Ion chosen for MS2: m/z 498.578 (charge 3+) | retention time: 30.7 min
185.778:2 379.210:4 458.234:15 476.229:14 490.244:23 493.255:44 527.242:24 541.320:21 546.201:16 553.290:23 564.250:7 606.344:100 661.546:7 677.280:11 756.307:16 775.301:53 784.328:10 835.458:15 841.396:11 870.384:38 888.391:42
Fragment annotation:
- 606.344: y_5
- 775.301: b_6
- 493.255: y_4
- 888.391: b_7
- 870.384: b_7-H2O
- 527.242: b_4-H2O
- 553.290: y_9++
- 476.229: y_4-NH3
- 379.210: y_3
Peptide: EVC(+57.02)RN(+0.98)DILNFGR (highly likely)
Explained intensity: 69%
Bond coverage: 5 of 11
Source protein: Uncharacterized protein (CHLRE_09g390604v5, A0A2K3DDJ6)
Protein positions: 87-98
Protein's organism: Chlamydomonas reinhardtii

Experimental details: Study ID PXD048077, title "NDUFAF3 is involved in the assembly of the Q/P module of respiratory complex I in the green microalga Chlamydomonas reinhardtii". Taxonomy: Chlamydomonas reinhardtii. Sample conditions: material: purified mitochondria; extract: immunoprecipitation eluate. The proteins were cleaved with trypsin. Instrument | Q Exactive.